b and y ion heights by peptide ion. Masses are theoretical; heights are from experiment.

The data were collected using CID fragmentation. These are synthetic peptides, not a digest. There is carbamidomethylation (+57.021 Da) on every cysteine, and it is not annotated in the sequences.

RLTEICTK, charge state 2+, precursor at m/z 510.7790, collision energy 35
-----
147.113:6.0 <y1>
248.160:42.0 <y2>
270.192:3.0 <b2>
307.187:4.0 <b5++>
325.663:1.0 <y5++>
371.240:5.0 <b3>
387.202:5.0 <b6++>
408.191:43.0 <y3>
432.728:7.0 <y7++>
437.726:5.0 <b7++>
500.283:100.0 <b4>
521.275:42.0 <y4>
613.367:93.0 <b5>
650.318:7.0 <y5>
751.365:13.0 <y6>
773.397:84.0 <b6>
864.450:11.0 <y7>
874.445:58.0 <b7>
-----

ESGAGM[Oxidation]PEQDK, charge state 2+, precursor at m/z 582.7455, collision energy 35
-----
262.140:4.0 <y2>
345.140:1.0 <b4>
390.198:4.0 <y3>
402.162:2.0 <b5>
410.679:2.0 <y7++>
446.197:3.0 <y8++>
474.708:18.0 <y9++>
518.224:2.0 <y10++>
519.241:2.0 <y4>
549.197:10.0 <b6>
616.294:100.0 <y5>
763.329:7.0 <y6>
775.293:1.0 <b8>
820.351:19.0 <y7>
891.388:2.0 <y8>
903.351:1.0 <b9>
948.409:4.0 <y9>
1018.378:2.0 <b10>
-----

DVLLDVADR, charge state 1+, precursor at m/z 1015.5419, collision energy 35
-----
328.187:3.0 <b3>
361.183:2.0 <y3>
441.271:2.0 <b4>
460.251:56.0 <y4>
556.298:3.0 <b5>
575.278:3.0 <y5>
655.366:5.0 <b6>
688.362:3.0 <y6>
726.403:4.0 <b7>
801.446:7.0 <y7>
841.430:7.0 <b8>
900.515:100.0 <y8>
-----

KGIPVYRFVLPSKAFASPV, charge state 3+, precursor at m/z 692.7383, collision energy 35
-----
215.139:12.0 <y2>
299.208:6.0 <b3>
302.171:3.0 <y3>
407.750:2.0 <b7++>
452.250:3.0 <y9++>
481.285:1.0 <b8++>
495.329:1.0 <b5>
508.792:2.0 <y10++>
530.819:6.0 <b9++>
587.361:24.0 <b10++>
591.314:4.0 <y6>
631.861:2.0 <y12++>
635.887:6.0 <b11++>
658.392:2.0 <b6>
679.403:2.0 <b12++>
719.409:1.0 <y7>
743.451:3.0 <b13++>
778.969:4.0 <b14++>
791.443:3.0 <y14++>
806.441:3.0 <y8>
814.493:4.0 <b7>
840.977:3.0 <y15++>
852.503:9.0 <b15++>
888.022:21.0 <b16++>
889.504:100.0 <y16++>
903.493:18.0 <y9>
931.538:87.0 <b17++>
946.046:8.0 <y17++>
961.562:1.0 <b8>
974.556:49.0 <y18++>
980.064:2.0 <b18++>
1016.578:4.0 <y10>
1060.630:4.0 <b9>
1173.714:11.0 <b10>
-----

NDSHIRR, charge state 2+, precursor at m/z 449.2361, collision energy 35
-----
175.119:6.0 <y1>
291.185:3.0 <y4++>
331.220:1.0 <y2>
334.701:100.0 <y5++>
392.215:2.0 <y6++>
567.252:1.0 <b5>
723.353:8.0 <b6>
-----

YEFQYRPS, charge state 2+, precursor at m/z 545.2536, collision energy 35
-----
203.103:21.0 <y2>
293.113:52.0 <b2>
359.204:18.0 <y3>
399.201:21.0 <y6++>
440.182:13.0 <b3>
444.206:6.0 <b6++>
463.722:3.0 <y7++>
492.732:4.0 <b7++>
522.267:42.0 <y4>
568.240:10.0 <b4>
650.326:24.0 <y5>
731.304:10.0 <b5>
797.394:100.0 <y6>
887.405:42.0 <b6>
926.437:4.0 <y7>
-----

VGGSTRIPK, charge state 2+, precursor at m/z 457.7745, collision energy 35
-----
147.113:10.0 <y1>
157.097:9.0 <b2>
214.119:5.0 <b3>
244.166:53.0 <y2>
257.179:2.0 <y4++>
279.653:1.0 <b6++>
301.151:10.0 <b4>
307.703:2.0 <y5++>
336.195:7.0 <b7++>
351.219:4.0 <y6++>
357.250:11.0 <y3>
379.730:48.0 <y7++>
384.722:21.0 <b8++>
402.198:2.0 <b5>
408.240:98.0 <y8++>
513.351:7.0 <y4>
558.299:19.0 <b6>
614.398:21.0 <y5>
671.383:100.0 <b7>
701.430:9.0 <y6>
758.452:24.0 <y7>
768.436:10.0 <b8>
815.473:28.0 <y8>
-----

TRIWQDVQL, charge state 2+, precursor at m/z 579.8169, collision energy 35
-----
258.156:4.0 <b2>
260.160:17.0 <y2>
343.193:4.0 <b5++>
359.229:2.0 <y3>
371.240:3.0 <b3>
400.706:3.0 <b6++>
450.240:44.0 <b7++>
474.256:5.0 <y4>
514.270:100.0 <b8++>
557.319:14.0 <b4>
602.314:4.0 <y5>
685.378:17.0 <b5>
788.394:2.0 <y6>
800.405:10.0 <b6>
899.473:57.0 <b7>
901.478:4.0 <y7>
1027.532:6.0 <b8>
-----

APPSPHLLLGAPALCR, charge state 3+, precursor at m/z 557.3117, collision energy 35
-----
169.097:2.0 <b2>
308.665:23.0 <y5++>
344.184:1.0 <y6++>
372.695:1.0 <y7++>
407.235:4.0 <b8++>
429.237:2.0 <y8++>
448.234:3.0 <y3>
450.235:2.0 <b5>
463.777:15.0 <b9++>
492.287:7.0 <b10++>
519.271:5.0 <y4>
527.806:27.0 <b11++>
576.332:1.0 <b12++>
611.851:2.0 <b13++>
616.324:28.0 <y5>
659.377:2.0 <y12++>
687.361:2.0 <y6>
702.893:1.0 <y13++>
744.382:10.0 <y7>
751.419:100.0 <y14++>
857.466:3.0 <y8>
1054.604:6.0 <b11>
-----

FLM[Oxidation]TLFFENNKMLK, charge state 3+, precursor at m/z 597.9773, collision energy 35
-----
261.160:7.0 <b2>
408.195:1.0 <b3>
512.268:2.0 <y8++>
585.802:8.0 <y9++>
642.344:3.0 <y10++>
692.868:12.0 <y11++>
701.347:9.0 <b11++>
766.386:100.0 <y12++>
766.867:28.0 <b12++>
769.395:1.0 <b6>
822.928:9.0 <y13++>
-----

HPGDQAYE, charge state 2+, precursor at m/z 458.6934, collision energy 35
-----
148.060:39.0 <y1>
235.119:9.0 <b2>
292.140:1.0 <b3>
303.635:10.0 <b6++>
311.124:38.0 <y2>
382.161:3.0 <y3>
385.167:19.0 <b7++>
407.167:2.0 <b4>
535.226:4.0 <b5>
606.263:61.0 <b6>
625.246:19.0 <y5>
682.268:4.0 <y6>
769.326:100.0 <b7>
779.321:5.0 <y7>
-----